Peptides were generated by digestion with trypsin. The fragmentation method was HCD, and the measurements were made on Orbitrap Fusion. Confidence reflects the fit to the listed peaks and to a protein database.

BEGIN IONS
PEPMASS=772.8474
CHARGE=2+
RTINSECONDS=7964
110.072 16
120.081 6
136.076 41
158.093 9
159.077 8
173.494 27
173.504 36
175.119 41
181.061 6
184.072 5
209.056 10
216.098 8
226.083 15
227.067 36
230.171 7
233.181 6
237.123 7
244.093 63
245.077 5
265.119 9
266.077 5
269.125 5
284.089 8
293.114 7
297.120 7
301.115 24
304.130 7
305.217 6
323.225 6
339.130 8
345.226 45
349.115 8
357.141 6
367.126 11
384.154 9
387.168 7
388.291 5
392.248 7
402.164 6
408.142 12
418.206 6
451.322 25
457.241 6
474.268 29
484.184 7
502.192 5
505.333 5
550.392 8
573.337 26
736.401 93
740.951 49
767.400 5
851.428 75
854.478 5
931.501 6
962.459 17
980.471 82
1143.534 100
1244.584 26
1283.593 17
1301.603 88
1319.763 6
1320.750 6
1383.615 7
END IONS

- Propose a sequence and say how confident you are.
  DQGTYEDYVEGLR
Reliability: very high

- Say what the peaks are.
  136.076 [Imm-Y] | 158.093 [y1-NH3] | 159.077 [int(GT)] | 175.119 [y1] | 216.098 [a2] | 226.083 [b2-H2O] | 227.067 [b2-NH3] | 237.123 [int(TY-CO)] | 244.093 [b2] | 245.077 [int(ED)] | 265.119 [int(TY)] | 284.089 [b3-NH3] | 293.114 [int(YE)] | 301.115 [b3] | 345.226 [y3] | 384.154 [b4-H2O] | 402.164 [b4] | 408.142 [int(YED)] | 457.241 [y4-NH3] | 474.268 [y4] | 573.337 [y5] | 736.401 [y6] | 851.428 [y7] | 962.459 [y8-H2O] | 980.471 [y8] | 1143.534 [y9] | 1244.584 [y10] | 1283.593 [y11-H2O] | 1301.603 [y11]

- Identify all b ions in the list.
  b2, b3 and b4.

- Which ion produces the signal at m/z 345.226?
  The peak at m/z 345.226 is assigned to y3, which represents the last 3 residues (GLR), charge 1+.

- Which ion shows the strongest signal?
  mz=1143.534; ion=y9; description=the last 9 residues (YEDYVEGLR), charge 1+